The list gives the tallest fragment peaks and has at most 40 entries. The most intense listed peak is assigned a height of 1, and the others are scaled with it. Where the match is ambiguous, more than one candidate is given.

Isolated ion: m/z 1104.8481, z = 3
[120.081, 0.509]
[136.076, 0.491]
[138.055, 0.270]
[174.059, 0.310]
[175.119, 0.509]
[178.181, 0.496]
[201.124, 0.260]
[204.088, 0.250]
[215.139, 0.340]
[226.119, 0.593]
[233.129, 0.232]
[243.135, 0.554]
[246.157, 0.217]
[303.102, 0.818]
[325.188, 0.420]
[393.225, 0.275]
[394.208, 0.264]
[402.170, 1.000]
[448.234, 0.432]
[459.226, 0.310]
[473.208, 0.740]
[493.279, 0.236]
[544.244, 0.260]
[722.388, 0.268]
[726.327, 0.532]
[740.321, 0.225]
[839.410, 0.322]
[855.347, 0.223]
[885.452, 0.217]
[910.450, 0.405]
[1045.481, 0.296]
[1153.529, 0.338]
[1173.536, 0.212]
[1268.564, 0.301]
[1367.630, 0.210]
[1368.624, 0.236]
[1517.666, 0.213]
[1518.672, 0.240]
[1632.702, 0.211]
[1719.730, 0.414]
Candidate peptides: {"(+42.01)-MEVAAGGGC(+57.02)GAGPPLLLSDSEQQC(+57.02)YSELFAR": "99%"}
Mods: acetylation on the N-terminus, carbamidomethylation on C9 and carbamidomethylation on C24
Chemical formula: C140H218N38O49S3
Matched intensity: 61%
Cleavages seen: 15 of 30
From protein: RalBP1-associated Eps domain-containing protein 2 (Reps2, Q80XA6)
Neutral mass: 3311.522 Da
Order not shown by the fragments: G6-L17, S20-Q22, S26-L28
Fragment matches:
  402.170 b3
  303.102 b2
  473.208 b4
  226.119 int AGP
  243.135 int EL
  120.081 immonium F
  175.119 y1
  136.076 immonium Y
  1719.730 y14
  215.139 int EL-28
  174.059 b1
  1045.481 y8
  393.225 y3
  722.388 y6
  544.244 b5
  201.124 int LS
  1518.672 y12 isotope
  246.157 y2
  885.452 y7
  1517.666 y12
  1173.536 y9
  1632.702 y13

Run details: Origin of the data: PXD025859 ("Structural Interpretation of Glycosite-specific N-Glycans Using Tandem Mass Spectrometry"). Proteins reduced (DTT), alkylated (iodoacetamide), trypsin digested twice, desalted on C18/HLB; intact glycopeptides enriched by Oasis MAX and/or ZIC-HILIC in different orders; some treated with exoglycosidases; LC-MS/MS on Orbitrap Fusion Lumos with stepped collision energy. Experimental condition: organism: Mus musculus; material: brain; treatment: untreated; extract: MAX glycopeptide enrichment. enzyme=trypsin. Precursors were fragmented using HCD; instrument: Orbitrap Fusion Lumos.